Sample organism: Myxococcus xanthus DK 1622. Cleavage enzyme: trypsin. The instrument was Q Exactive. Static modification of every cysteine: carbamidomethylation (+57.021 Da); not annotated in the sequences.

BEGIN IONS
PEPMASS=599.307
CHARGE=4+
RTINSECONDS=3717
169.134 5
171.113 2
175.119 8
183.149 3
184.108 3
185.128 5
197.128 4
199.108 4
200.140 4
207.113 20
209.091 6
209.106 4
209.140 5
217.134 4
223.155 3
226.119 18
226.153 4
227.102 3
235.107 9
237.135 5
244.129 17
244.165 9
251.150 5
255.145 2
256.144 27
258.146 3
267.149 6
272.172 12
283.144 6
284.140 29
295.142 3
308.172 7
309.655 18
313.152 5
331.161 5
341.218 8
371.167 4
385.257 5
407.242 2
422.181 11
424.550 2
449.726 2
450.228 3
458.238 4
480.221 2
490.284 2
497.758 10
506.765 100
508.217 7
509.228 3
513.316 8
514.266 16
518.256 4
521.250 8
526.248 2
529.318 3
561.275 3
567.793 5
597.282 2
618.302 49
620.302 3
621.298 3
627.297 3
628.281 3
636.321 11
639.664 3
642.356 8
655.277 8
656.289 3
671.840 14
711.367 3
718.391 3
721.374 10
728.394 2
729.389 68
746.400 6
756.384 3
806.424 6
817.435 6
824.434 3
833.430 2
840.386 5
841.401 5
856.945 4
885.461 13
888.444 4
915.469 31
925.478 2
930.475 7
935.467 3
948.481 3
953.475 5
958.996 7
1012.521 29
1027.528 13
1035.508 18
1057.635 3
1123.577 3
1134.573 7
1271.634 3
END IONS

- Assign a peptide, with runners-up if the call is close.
  DKSFFGTGLVAHVSMAKPVCSR
Confidence: very high, 99%

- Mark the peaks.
  y5 = 618.30; b2-H2O = 226.12; y5++ = 309.66; y9 = 1035.51; b2 = 244.13; y12++ = 671.84; y17++ = 885.46; y3 = 422.18; y11++ = 636.32; y13++ = 721.37; y4 = 521.25; y1 = 175.12; internal GLVA = 341.22; y10 = 1134.57; y18++ = 959.00; internal VAH = 308.17; y7 = 817.44; y6 = 746.40; y15++ = 806.42; b9 = 953.48; b8 = 840.39; b3 = 331.16; b5++ = 313.15; y10++ = 567.79; y16++ = 856.95; y9++ = 518.26; y11 = 1271.63; b11 = 1123.58; b2-NH3 = 227.10; b9-H2O = 935.47; y8 = 948.48; y18+++ = 639.66; a9 = 925.48; y11+++ = 424.55; y6-H2O = 728.39; internal VAHV = 407.24

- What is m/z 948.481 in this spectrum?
  The peak at m/z 948.481 is y8: the last 8 residues (MAKPVCSR), charge 1+.

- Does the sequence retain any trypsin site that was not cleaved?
  It contains 1, located after K2.

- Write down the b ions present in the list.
  b2, b3, b5, b8, b9 and b11.

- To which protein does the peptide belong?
  S-methyl-5'-thioadenosine phosphorylase (mtaP, Q1CYL3), residues 118 to 139.